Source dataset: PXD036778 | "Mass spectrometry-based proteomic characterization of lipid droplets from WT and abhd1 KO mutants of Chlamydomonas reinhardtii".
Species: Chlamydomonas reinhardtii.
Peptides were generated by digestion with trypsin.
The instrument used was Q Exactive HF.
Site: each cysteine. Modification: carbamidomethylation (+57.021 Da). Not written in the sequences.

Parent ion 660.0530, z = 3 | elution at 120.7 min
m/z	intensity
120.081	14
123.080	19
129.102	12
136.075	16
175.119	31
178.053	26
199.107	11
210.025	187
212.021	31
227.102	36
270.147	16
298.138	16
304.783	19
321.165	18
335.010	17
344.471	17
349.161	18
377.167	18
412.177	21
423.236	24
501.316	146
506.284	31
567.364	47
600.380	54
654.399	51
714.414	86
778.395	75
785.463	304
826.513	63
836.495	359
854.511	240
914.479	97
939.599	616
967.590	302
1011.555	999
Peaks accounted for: 175.119 y1, 501.316 y5, 600.380 y6, 714.414 y7, 785.463 y8, 1011.555 y10, 506.284 y10^2, 567.364 b5, 654.399 b6, 854.511 b8, 967.590 b9, 836.495 b8-H2O, 826.513 a8, 939.599 a9, 199.107 int PE-CO, 227.102 int PE, 298.138 int PEA
Sequence: RPLSLSLSLPEANVGAVVR
Reliability: firm
Formula: C87H152N26O26
Calculated mass: 1977.1371 Da
Precursor error: +0.0 ppm
Cleavages seen: 9 of 18
Protein: Chitin-binding type-2 domain-containing protein (CHLRE_08g363100v5, A0A2K3DGN6)
Position in protein: 410-428
Order not fixed by the main ion series: R1-L5, L7-S8, P10-E11, G15-V18